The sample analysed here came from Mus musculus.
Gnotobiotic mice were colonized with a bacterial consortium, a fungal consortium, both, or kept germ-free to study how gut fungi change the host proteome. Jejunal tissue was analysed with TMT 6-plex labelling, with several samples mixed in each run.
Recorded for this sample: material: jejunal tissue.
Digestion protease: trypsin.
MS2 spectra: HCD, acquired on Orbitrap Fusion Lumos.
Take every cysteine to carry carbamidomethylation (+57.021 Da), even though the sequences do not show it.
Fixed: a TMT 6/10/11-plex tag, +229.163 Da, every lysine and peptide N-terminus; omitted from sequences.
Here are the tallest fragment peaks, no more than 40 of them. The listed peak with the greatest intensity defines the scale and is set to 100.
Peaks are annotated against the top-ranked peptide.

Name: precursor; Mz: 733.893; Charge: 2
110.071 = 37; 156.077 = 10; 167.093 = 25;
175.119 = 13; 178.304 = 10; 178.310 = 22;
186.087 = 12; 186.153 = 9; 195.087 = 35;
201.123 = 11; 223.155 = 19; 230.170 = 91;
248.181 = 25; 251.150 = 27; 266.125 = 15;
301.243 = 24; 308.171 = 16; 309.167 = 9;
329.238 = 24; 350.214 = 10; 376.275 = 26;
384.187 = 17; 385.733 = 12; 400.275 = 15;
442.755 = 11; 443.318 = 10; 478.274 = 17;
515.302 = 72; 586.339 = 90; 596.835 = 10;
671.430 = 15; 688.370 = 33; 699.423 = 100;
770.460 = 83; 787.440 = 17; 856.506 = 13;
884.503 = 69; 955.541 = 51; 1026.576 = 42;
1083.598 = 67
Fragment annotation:
384.187: y3 +HLD
329.238: b1 +V
400.275: b2 +A
515.302: b3 +D
586.339: b4 +A
699.423: b5 +L
770.460: b6 +A
884.503: b7 +N
955.541: b8 +A
1026.576: b9 +A
1083.598: b10 +G
301.243: a1
671.430: a5
856.506: a7
167.093: internal GH-28
186.087: internal AN
195.087: internal GH
223.155: internal HL-28
251.150: internal HL
266.125: internal AGH
308.171: internal GHL
110.071: imm H
230.170: whole tag
Interpretation: VADALANAAGHLD, 0.99
PTMs: only the fixed ones; Chemical formula: C60[13C]4H104N17[15N]O21; Calculated mass: 1465.7728 Da; Share of listed intensity explained: 79%; Backbone bonds with an ion: 10 of 12; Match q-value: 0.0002; Measured neutral mass: 1465.771 Da; Order not fixed by the main ion series: H11-D13